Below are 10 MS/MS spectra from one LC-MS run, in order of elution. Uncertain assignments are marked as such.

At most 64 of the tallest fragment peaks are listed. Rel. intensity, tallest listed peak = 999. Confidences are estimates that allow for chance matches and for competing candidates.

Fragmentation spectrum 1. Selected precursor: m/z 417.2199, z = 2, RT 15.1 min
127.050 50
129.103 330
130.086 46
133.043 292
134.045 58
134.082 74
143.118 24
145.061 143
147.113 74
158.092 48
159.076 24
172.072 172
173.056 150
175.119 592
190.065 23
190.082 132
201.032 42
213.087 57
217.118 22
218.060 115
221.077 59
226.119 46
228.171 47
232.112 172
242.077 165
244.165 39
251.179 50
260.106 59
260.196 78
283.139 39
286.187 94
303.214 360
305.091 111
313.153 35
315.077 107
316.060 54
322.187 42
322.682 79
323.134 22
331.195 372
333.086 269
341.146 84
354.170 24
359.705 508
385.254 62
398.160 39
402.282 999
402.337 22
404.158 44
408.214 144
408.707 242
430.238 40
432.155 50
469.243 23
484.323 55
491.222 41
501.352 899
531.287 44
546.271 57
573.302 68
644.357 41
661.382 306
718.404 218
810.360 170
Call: N(deam)GC(cam)VVKR, 99%
Fragment ions: 133.043 C(cam) immonium, 134.045 C(cam) immonium 13C, 145.061 a2, 158.092 y1-17, 173.056 b2, 175.119 y1, 190.065 int(GC(cam)-28), 218.060 int(GC(cam)), 228.171 int(VK), 232.112 int(C(cam)V-28), 251.179 y4(2+), 260.106 int(C(cam)V), 286.187 y2-17, 303.214 y2, 305.091 a3, 315.077 b3-18, 316.060 b3-17, 322.682 y5-17(2+), 331.195 y5(2+), 333.086 b3, 359.705 y6(2+), 385.254 y3-17, 402.282 y3, 404.158 a4, 408.214 precursor-18(2+), 408.707 precursor-17(2+), 432.155 b4, 484.323 y4-17, 501.352 y4, 644.357 y5-17, 661.382 y5, 718.404 y6

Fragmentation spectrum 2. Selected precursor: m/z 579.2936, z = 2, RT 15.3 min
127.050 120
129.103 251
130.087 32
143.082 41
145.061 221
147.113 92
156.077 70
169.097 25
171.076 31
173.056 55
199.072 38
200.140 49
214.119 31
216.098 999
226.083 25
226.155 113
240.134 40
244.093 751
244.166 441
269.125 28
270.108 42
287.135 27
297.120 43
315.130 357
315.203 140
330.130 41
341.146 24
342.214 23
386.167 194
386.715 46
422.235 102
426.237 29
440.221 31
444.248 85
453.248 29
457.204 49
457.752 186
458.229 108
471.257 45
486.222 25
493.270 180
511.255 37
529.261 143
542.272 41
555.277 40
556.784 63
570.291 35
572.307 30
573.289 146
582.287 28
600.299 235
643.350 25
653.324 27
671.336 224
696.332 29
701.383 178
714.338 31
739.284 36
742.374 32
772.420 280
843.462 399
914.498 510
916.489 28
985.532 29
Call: (cam)-DAAAAKEEAPK, 80% or D(cam)AAAAKEEAPK, 10%
The peaks do not settle the modification site.
Fragment ions under the best match: 129.103 y1-18, 130.087 y1-17, 143.082 int(AA), 145.061 a1, 147.113 y1, 169.097 int(AP), 173.056 b1, 200.140 int(AK), 214.119 int(AAA), 216.098 a2, 226.083 b2-18, 226.155 y2-18, 244.093 b2, 244.166 y2, 287.135 a3, 297.120 b3-18, 315.130 b3, 315.203 y3, 330.130 int(EEA), 342.214 int(AAAK), 386.167 b4, 386.715 y7(2+), 422.235 y8(2+), 426.237 y4-18, 444.248 y4, 457.204 b5, 457.752 y9(2+), 493.270 y10(2+), 555.277 y5-18, 570.291 precursor-18(2+), 573.289 y5, 696.332 b7-18, 701.383 y6, 714.338 b7, 772.420 y7, 843.462 y8, 914.498 y9, 985.532 y10

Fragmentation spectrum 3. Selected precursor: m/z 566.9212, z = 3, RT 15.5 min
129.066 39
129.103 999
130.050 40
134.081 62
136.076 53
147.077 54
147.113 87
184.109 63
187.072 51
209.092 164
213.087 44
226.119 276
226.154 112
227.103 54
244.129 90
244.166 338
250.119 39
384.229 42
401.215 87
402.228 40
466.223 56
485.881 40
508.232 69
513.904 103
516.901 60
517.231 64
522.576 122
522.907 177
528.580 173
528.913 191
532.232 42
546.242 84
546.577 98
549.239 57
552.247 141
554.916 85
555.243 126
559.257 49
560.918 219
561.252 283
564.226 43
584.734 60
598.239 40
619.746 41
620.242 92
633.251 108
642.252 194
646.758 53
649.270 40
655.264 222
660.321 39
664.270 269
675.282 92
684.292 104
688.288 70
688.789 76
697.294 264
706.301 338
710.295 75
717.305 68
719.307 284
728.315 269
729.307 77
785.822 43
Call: DKKAEGAATEEEGTPK + a calcium ion in place of two protons (+37.947 Da) (site open), 40%
Fragment ions: 129.103 y1-18, 147.113 y1, 226.119 b2-18, 226.154 y2-18, 227.103 b2-17, 244.129 b2, 244.166 y2, 384.229 y4-18, 402.228 y4, 485.881 y14(3+), 508.232 y10-17(2+), 528.580 y15(3+), 528.913 y15(3+) 13C, 560.918 precursor-18(3+), 561.252 precursor-17(3+), 584.734 b11(2+), 619.746 y12-18(2+), 620.242 y12-17(2+), 649.270 b12(2+), 655.264 y13-18(2+), 660.321 y6, 664.270 y13(2+), 728.315 y14(2+)

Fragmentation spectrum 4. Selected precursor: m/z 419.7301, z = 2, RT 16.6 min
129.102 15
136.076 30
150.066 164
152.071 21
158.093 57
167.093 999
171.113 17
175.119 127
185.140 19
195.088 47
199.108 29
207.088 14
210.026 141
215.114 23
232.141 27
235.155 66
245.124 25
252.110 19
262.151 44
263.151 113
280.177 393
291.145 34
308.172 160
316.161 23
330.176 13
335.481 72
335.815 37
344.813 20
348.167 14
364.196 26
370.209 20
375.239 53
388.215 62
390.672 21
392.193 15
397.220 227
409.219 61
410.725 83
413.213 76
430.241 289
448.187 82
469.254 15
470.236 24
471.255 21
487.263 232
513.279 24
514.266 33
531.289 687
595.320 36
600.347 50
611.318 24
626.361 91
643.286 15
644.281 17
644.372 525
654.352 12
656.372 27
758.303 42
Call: (cam)-HLTPTGR, 65% or H(cam)LTPTGR, 25%
The peaks do not settle the modification site.
Fragment ions under the best match: 158.093 y1-17, 167.093 a1, 171.113 int(TP-28), 175.119 y1, 195.088 b1, 199.108 int(TP), 215.114 y2-17, 232.141 y2, 280.177 a2, 308.172 b2, 316.161 y3-17, 409.219 b3, 410.725 precursor-18(2+), 413.213 y4-17, 430.241 y4, 513.279 y5-18, 514.266 y5-17, 531.289 y5, 626.361 y6-18, 644.372 y6

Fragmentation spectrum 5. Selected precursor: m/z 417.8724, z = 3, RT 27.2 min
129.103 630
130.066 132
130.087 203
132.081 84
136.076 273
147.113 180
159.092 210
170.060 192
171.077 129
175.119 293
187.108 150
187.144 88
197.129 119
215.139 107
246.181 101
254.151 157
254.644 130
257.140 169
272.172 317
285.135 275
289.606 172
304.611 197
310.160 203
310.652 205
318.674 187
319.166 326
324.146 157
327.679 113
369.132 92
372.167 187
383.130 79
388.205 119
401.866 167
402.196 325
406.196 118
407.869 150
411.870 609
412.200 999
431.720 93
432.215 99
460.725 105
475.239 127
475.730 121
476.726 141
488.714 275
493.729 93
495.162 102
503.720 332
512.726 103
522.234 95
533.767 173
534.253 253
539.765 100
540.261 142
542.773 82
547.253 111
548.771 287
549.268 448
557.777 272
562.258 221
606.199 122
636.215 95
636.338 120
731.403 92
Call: HFSPEELKVK, carrying a calcium ion in place of two protons (+37.947 Da) at an undetermined site, 90%
Fragment ions: 129.103 y1-18, 130.087 y1-17, 147.113 y1, 246.181 y2, 257.140 a2, 285.135 b2, 318.674 y5-18(2+), 319.166 y5-17(2+), 327.679 y5(2+), 372.167 b3, 383.130 b6(2+), 411.870 precursor-18(3+), 412.200 precursor-17(3+), 431.720 y7-18(2+), 432.215 y7-17(2+), 475.239 y8-18(2+), 475.730 y8-17(2+), 503.720 b8(2+), 548.771 y9-18(2+), 549.268 y9-17(2+), 557.777 y9(2+), 636.338 y5-18

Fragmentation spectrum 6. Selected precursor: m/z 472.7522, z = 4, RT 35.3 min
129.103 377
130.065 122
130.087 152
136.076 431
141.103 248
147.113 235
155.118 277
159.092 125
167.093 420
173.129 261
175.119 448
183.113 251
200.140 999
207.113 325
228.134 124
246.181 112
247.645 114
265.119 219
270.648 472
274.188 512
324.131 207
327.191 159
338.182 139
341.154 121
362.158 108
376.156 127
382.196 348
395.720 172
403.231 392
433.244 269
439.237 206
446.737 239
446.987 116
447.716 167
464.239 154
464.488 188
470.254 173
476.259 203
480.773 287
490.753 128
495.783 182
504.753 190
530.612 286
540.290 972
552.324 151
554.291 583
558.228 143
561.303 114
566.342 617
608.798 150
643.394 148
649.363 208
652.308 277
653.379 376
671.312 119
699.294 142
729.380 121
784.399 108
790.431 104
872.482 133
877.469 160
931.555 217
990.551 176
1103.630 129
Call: NIAYEH(cam)ILSHLHEVR, 75% or (cam)-NIAYEHILSHLHEVR, 10%
The peaks do not settle the modification site.
Fragment ions under the best match: 136.076 Y immonium, 175.119 y1, 200.140 a2, 228.134 b2, 270.648 y4(2+), 274.188 y2, 324.131 int(EH(cam)), 327.191 y5(2+), 338.182 int(LSH), 395.720 y6(2+), 403.231 y3, 433.244 y10(3+), 439.237 y7(2+), 476.259 y11(3+), 495.783 y8(2+), 530.612 y12(3+), 540.290 y4, 552.324 y9(2+), 554.291 y13(3+), 558.228 int(AYEH(cam)), 649.363 y10(2+), 653.379 y5, 790.431 y6, 877.469 y7, 990.551 y8, 1103.630 y9

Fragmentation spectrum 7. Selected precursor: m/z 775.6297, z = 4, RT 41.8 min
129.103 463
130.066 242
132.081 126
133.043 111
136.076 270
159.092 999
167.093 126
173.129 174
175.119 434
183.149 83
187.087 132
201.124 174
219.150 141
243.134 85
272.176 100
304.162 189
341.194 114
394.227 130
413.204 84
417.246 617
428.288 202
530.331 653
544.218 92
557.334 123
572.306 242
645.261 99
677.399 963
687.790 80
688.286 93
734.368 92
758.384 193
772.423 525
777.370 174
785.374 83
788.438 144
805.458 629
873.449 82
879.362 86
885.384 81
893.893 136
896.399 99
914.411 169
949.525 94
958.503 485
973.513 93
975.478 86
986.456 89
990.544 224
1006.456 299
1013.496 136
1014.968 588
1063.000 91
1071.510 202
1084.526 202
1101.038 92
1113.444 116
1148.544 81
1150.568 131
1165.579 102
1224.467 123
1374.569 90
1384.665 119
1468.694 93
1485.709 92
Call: SLKVESGAWIGYEH(cam)TSFC(cam)GQQFILER, 60% or SLKVESGAWIGYE(cam)HTSFC(cam)GQQFILER, 15%
The peaks do not settle the modification site.
Fragment ions under the best match: 133.043 C(cam) immonium, 136.076 Y immonium, 159.092 W immonium, 173.129 a2, 175.119 y1, 201.124 b2, 243.134 int(LE), 304.162 y2, 394.227 y6-18(2+), 417.246 y3, 428.288 b4, 530.331 y4, 544.218 int(GYEH(cam)), 557.334 b5, 677.399 y5, 772.423 b8, 788.438 y6-17, 805.458 y6, 958.503 b9, 973.513 y8-17, 975.478 b17(2+), 986.456 y15(2+), 990.544 y8, 1006.456 y16-17(2+), 1014.968 y16(2+), 1063.000 y17-17(2+), 1071.510 y17(2+), 1150.568 y9, 1384.665 y11, 1468.694 y12-17, 1485.709 y12

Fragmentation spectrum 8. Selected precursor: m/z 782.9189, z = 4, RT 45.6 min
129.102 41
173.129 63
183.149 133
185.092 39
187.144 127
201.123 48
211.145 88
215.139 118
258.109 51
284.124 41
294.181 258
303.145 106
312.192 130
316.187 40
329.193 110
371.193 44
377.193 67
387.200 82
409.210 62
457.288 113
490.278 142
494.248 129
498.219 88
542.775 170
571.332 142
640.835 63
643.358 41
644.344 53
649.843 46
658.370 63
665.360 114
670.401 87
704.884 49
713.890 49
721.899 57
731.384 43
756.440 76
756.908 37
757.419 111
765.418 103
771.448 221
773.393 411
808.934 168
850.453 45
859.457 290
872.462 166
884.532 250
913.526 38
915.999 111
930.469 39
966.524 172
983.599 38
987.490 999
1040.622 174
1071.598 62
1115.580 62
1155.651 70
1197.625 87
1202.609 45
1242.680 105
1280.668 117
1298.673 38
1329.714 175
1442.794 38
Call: (cam)-YRIPADVDPLTITSSLSSDGVLTVNGPRK, 70%
Fragment ions: 129.102 y1-18, 173.129 int(SL-28), 183.149 int(IP-28), 187.144 int(LT-28), 201.123 int(SL), 211.145 int(IP), 215.139 int(LT), 284.124 int(PAD), 294.181 int(PLT-18), 312.192 int(PLT), 316.187 int(TIT), 377.193 b2, 387.200 b6(2+), 457.288 y4, 490.278 b3, 494.248 b8(2+), 498.219 int(PADVD), 542.775 b9(2+), 571.332 y5, 640.835 b11-18(2+), 649.843 b11(2+), 658.370 b5, 665.360 y13(2+), 670.401 y6, 721.899 y14(2+), 756.908 b13(2+), 765.418 y15(2+), 771.448 y7, 773.393 b6, 808.934 y16(2+), 850.453 y17-18(2+), 859.457 y17(2+), 872.462 b7, 884.532 y8, 915.999 y18(2+), 966.524 y19(2+), 983.599 y9, 987.490 b8, 1040.622 y10, 1071.598 y21(2+), 1155.651 y11, 1197.625 b10, 1242.680 y12, 1280.668 b11-18, 1298.673 b11, 1329.714 y13, 1442.794 y14

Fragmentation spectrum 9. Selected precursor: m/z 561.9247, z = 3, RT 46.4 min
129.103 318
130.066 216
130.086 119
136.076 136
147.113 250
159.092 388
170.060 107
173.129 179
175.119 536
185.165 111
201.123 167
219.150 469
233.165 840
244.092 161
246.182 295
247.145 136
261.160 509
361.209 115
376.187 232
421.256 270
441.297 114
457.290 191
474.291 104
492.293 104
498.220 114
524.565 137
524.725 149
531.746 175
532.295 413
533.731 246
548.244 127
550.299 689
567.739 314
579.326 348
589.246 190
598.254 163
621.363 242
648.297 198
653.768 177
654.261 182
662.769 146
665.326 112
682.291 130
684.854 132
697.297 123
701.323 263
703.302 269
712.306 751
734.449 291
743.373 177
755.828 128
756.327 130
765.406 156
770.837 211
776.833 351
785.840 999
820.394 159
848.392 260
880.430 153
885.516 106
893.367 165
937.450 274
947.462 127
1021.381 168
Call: IFVEESIYDEFVR + a calcium ion in place of two protons (+37.947 Da) (site open), 90%
Fragment ions: 136.076 Y immonium, 173.129 int(SI-28), 175.119 y1, 201.123 int(SI), 219.150 int(FV-28), 233.165 a2, 247.145 int(FV), 261.160 b2, 376.187 int(FVE), 421.256 y3, 524.725 y8-18(2+), 533.731 y8(2+), 550.299 y4, 589.246 y9-18(2+), 598.254 y9(2+), 653.768 y10-18(2+), 654.261 y10-17(2+), 662.769 y10(2+), 703.302 y11-18(2+), 712.306 y11(2+), 776.833 y12-18(2+), 785.840 y12(2+)

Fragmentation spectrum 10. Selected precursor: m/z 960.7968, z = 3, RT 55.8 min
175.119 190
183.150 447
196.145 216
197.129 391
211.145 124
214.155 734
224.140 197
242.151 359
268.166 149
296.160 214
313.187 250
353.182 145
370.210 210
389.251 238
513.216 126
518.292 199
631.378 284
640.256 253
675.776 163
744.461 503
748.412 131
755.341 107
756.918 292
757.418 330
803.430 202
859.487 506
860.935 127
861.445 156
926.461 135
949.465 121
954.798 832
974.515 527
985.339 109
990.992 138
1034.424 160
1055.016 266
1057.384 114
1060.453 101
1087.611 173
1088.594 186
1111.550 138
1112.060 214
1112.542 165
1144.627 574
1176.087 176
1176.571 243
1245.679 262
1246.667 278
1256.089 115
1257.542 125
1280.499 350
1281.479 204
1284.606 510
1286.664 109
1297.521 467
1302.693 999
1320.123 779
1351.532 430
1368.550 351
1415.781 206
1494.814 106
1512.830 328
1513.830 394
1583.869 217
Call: unidentified

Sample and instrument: The sample comes from Homo sapiens. The sample: material: lens fiber cells; extract: urea-insoluble fraction. Peptides were generated by digestion with trypsin. Measured on Q Exactive (HCD).